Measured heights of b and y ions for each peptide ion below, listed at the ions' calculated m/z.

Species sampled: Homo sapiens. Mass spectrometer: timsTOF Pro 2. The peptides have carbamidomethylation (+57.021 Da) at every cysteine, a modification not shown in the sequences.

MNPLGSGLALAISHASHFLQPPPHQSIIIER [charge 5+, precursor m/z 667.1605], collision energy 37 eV
417.246 68 y3
498.285 84 y8(2+)
546.812 100 y9(2+)
595.338 63 y10(2+)
643.864 42 y11(2+)
730.446 35 y6
760.898 5 b16(2+)
837.970 47 y14(2+)
858.504 30 y7
959.504 71 b19(2+)
995.563 46 y8
1092.616 23 y9
1097.579 38 y19(2+)
1189.669 60 y10
1237.642 43 b24(2+)
1286.722 33 y11
1362.720 5 b14

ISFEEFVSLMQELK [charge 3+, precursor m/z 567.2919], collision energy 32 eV
348.192 21 b3
389.239 11 y3
424.731 31 y7(2+)
517.298 22 y4
606.277 33 b5
648.339 42 y5
753.345 26 b6
761.423 36 y6
848.455 100 y7
852.414 18 b7
947.523 20 y8

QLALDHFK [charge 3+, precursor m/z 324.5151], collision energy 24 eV
216.124 81 y3(2+)
294.181 43 y2
330.179 49 y5(2+)
365.698 42 y6(2+)
431.240 55 y3
546.267 100 y4
659.351 46 y5
730.388 67 y6

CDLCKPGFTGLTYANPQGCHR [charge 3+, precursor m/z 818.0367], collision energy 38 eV
389.149 83 b3
529.230 70 y4
657.289 53 y5
675.813 66 b12(2+)
677.275 53 b5
687.323 100 y12(2+)
754.341 91 y6
792.863 88 b14(2+)
868.384 59 y7
888.418 64 y16(2+)
939.421 16 y8
1089.023 42 y19(2+)
1102.485 53 y9
1249.570 78 b11

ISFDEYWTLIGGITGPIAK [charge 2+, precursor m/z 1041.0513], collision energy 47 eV
218.150 41 y2
428.287 35 y4
463.219 27 b4
485.308 89 y5
586.356 23 y6
592.261 53 b5
699.440 25 y7
755.325 76 b6
756.461 47 y8
813.483 100 y9
926.567 67 y10
941.404 47 b7
1039.651 36 y11
1042.452 21 b8
1140.699 55 y12
1155.536 26 b9
1268.620 11 b10
1325.641 34 b11
1326.778 25 y13
1382.663 17 b12
1489.841 19 y14
1618.884 25 y15

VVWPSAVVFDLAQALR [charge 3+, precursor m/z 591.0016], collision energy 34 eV
487.299 83 y4
558.336 100 y5
640.345 36 b6
671.420 34 y6
693.891 49 y13(2+)
739.414 29 b7
786.447 88 y7
838.482 26 b8
933.515 81 y8
1032.584 68 y9
1289.721 45 y12

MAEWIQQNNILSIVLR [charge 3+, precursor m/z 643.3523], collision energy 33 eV
332.127 34 b3
387.271 32 y3
500.355 53 y4
518.207 22 b4
587.388 100 y5
631.291 34 b5
700.472 90 y6
759.349 23 b6
813.556 36 y7
887.408 14 b7
927.599 53 y8
1001.451 4 b8
1041.641 34 y9
1115.494 14 b9
1228.578 15 b10
1410.843 26 y12

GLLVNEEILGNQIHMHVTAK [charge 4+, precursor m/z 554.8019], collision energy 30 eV
284.197 47 b3
383.265 31 b4
418.266 36 y4
497.308 44 b5
555.325 35 y5
589.809 54 y10(2+)
618.319 74 y11(2+)
626.351 22 b6
674.861 87 y12(2+)
686.365 40 y6
731.403 77 y13(2+)
755.393 100 b7
795.925 48 y14(2+)
823.424 35 y7
860.446 75 y15(2+)
868.477 69 b8
917.467 30 y16(2+)
936.508 77 y8
967.002 37 y17(2+)
1064.567 12 y9
1235.631 29 y11

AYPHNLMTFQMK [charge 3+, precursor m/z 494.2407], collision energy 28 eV
235.108 54 b2
235.113 50 b4(2+)
278.153 38 y2
393.188 14 y6(2+)
406.212 42 y3
469.219 40 b4
553.280 33 y4
575.281 52 y9(2+)
602.284 6 b10(2+)
623.807 100 y10(2+)
654.328 27 y5
696.346 48 b6
705.339 36 y11(2+)
785.368 13 y6
898.453 27 y7
1012.495 9 y8
1149.554 15 y9

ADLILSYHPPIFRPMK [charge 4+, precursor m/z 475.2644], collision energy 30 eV
375.206 46 y3
444.760 17 y7(2+)
493.286 52 y8(2+)
531.307 44 y4
561.816 56 y9(2+)
678.376 51 y5
686.863 100 y11(2+)
791.460 54 y6
856.489 6 y14(2+)
888.512 59 y7
985.565 11 y8